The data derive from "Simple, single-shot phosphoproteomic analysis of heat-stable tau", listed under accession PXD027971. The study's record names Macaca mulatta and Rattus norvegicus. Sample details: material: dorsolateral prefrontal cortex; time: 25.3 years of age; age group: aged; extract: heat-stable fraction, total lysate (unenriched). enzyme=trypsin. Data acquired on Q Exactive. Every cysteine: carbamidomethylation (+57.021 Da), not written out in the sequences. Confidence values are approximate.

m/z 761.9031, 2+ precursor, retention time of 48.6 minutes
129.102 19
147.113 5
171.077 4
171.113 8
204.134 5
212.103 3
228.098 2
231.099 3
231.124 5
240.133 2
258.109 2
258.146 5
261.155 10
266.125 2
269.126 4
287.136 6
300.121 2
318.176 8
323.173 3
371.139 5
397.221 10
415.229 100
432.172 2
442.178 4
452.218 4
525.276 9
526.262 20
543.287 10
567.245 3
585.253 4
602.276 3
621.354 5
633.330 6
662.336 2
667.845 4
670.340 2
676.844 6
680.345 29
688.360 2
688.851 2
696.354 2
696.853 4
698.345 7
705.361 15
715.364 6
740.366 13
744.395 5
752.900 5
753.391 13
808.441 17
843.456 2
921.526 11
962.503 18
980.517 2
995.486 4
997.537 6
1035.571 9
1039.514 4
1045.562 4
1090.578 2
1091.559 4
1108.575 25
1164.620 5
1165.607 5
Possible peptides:
  IGSTENLKHQPGGGK: 0.99
Error: +1.1 ppm; Bond coverage: 14 of 14; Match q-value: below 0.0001; Residues whose order the peaks leave open: none
Ion assignments:
m/z 147.113: y(1)
m/z 204.134: y(2)
m/z 261.155: y(3)
m/z 318.176: y(4)
m/z 415.229: y(5)
m/z 543.287: y(6)
m/z 680.345: y(7)
m/z 808.441: y(8)
m/z 921.526: y(9)
m/z 1035.571: y(10)
m/z 1164.620: y(11)
m/z 633.330: y(12)^2
m/z 676.844: y(13)^2
m/z 705.361: y(14)^2
m/z 171.113: b(2)
m/z 258.146: b(3)
m/z 602.276: b(6)
m/z 715.364: b(7)
m/z 843.456: b(8)
m/z 980.517: b(9)
m/z 1108.575: b(10)
m/z 688.851: b(14)^2
m/z 129.102: y(1)-18
m/z 526.262: y(6)-17
m/z 667.845: y(13)-18^2
m/z 696.354: y(14)-18^2
m/z 696.853: y(14)-17^2
m/z 240.133: b(3)-18
m/z 585.253: b(6)-17
m/z 962.503: b(9)-18
m/z 1091.559: b(10)-17
m/z 752.900: prec-18^2
m/z 753.391: prec-17^2
m/z 212.103: internal PGG
m/z 231.099: internal TE
m/z 266.125: internal HQ
m/z 269.126: internal PGGG
m/z 432.172: internal STEN